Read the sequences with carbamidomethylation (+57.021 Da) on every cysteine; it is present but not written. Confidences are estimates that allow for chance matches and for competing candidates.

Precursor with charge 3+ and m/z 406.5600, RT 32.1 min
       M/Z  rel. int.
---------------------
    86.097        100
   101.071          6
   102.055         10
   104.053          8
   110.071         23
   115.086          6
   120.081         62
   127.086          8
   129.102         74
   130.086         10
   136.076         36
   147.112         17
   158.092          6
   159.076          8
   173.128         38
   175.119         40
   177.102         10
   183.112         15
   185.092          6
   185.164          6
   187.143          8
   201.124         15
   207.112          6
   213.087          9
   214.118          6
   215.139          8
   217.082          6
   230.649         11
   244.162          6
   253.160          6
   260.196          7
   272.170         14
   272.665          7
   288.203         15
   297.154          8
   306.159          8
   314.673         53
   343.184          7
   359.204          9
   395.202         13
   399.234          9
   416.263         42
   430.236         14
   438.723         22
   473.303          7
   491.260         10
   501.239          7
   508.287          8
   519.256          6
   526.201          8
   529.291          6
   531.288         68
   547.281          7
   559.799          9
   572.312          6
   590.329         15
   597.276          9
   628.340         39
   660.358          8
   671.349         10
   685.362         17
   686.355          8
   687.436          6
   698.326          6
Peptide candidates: {"VKGFTGPDQLR": "firm"}
Modified residues: none
Molecular formula: C54H88N16O16
Calculated mass: 1216.6564 Da
Precursor error: +1.4 ppm
Intensity explained: 50%
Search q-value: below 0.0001
Order taken from the database: K2-T5
Identified fragments:
86.097,imm(L/I)
101.071,imm(Q)
120.081,imm(F)
158.092,y1-NH3
159.076,internal TG
175.119,y1
185.092,internal PD-CO
213.087,internal PD
288.203,y2
306.159,y5-NH3^2
314.673,y5^2
343.184,y6^2
399.234,y3-NH3
416.263,y3
531.288,y4
559.799,y10^2
572.312,b6-H2O
590.329,b6
628.340,y5
685.362,y6

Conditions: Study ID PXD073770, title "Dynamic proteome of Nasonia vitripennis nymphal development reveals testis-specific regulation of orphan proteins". The sample is from Nasonia vitripennis. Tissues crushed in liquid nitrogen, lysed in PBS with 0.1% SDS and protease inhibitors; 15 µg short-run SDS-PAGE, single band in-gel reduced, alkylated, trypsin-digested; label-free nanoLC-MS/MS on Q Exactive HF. Peptides were produced with trypsin as the protease. Instrument = Q Exactive HF.